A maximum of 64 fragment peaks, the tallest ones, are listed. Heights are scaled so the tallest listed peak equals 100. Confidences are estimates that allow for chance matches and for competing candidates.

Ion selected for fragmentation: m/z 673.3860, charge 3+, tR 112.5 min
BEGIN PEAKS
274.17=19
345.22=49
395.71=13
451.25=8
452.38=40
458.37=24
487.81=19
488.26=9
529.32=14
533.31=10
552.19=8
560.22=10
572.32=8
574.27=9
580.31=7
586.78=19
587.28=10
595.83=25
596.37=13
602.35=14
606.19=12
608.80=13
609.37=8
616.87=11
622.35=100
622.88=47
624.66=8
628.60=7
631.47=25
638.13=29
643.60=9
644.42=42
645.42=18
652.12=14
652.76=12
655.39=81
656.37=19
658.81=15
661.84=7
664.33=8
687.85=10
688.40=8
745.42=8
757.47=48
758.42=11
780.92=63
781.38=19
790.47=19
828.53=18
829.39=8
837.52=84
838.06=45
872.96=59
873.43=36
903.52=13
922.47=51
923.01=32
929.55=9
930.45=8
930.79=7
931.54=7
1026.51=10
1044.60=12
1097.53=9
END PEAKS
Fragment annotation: 274.17 [y2+], 345.22 [y3+], 458.37 [y4+], 529.32 [y5+], 644.42 [y6+], 757.47 [y7+], 828.53 [y8+], 929.55 [y9+], 1044.60 [y10+], 790.47 [b5+], 903.52 [b6+], 595.83 [b9++], 631.47 [b10++], 687.85 [b11++], 745.42 [b12++], 780.92 [b13++], 837.52 [b14++], 872.96 [b15++], 922.47 [b16++], 572.32 [b3-H2O+], 622.35 [b10-H2O++], 645.42 [y6+ M+1], 758.42 [y7+ M+1], 829.39 [y8+ M+1]
Peptide call: [TMTpro]-ATLEAIADTALDALAVR (confidence 99%)
Molecular formula: C82[13C]7H153N21[15N]2O29
Bond coverage: 12 of 16
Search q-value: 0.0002
Protein: Transcriptional regulator, TetR family (KY5_0856, A0A291Q326)
Location: 188-204
Residues whose order the peaks leave open: A1-A5

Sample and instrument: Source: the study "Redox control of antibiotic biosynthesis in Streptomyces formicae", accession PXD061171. The analysed material came from Streptomyces formicae. The protein sample was treated with trypsin for digestion. The peptide ions were fragmented by CID; the mass spectrometer was Orbitrap Eclipse. Fragment tolerance: 0.5 m/z.